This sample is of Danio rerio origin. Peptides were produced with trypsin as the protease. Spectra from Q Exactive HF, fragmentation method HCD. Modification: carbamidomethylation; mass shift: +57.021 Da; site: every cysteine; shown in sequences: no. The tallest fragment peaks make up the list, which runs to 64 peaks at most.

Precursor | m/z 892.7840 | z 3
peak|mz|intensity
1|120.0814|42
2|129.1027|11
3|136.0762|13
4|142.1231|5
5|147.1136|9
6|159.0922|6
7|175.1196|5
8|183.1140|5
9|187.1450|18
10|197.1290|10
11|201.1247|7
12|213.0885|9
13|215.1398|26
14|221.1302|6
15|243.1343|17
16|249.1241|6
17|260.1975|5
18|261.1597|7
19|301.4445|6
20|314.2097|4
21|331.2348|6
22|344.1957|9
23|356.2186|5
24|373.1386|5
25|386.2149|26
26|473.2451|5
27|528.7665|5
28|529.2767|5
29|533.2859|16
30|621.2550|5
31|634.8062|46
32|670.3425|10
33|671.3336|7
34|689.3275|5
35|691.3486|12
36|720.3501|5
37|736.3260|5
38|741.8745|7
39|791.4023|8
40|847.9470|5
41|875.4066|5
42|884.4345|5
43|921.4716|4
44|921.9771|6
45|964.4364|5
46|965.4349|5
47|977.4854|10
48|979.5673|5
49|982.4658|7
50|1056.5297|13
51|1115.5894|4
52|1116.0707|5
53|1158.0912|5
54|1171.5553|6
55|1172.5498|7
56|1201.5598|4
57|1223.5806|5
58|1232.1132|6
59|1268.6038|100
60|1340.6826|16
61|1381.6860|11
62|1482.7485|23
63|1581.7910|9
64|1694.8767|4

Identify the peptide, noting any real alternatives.
#1 ITFTNEEFLVTLPDGSEIHFPNR - 0.99

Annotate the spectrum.
120.0814	immonium F
175.1196	y1
183.1140	int VT-H2O
187.1450	a2
197.1290	b2-H2O
201.1247	int VT
213.0885	int PD
215.1398	b2
221.1302	int TF-CO
243.1343	int EI
249.1241	int TF
261.1597	int FL
314.2097	int LVT
344.1957	b3-H2O
373.1386	int NEE
386.2149	y3
528.7665	y9 2+
533.2859	y4
634.8062	y11 2+
670.3425	y5
689.3275	b6-NH3
691.3486	y12 2+
741.8745	y13 2+
791.4023	y14 2+
847.9470	y15 2+
921.4716	y16 2+
921.9771	y16 2+ iso1
964.4364	b8-H2O
965.4349	b8-NH3
977.4854	y17-NH3 2+
982.4658	b8
1056.5297	y9
1158.0912	y20 2+
1171.5553	y10
1172.5498	y10 iso1
1268.6038	y11
1381.6860	y12
1482.7485	y13
1581.7910	y14
1694.8767	y15

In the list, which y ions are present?
y1, y3, y4, y5, y9, y10, y11, y12, y13, y14, y15, y16 and y20.

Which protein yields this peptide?
Galectin (lgals2a, Q6TGN5), residues 89 to 111.

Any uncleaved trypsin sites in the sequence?
No.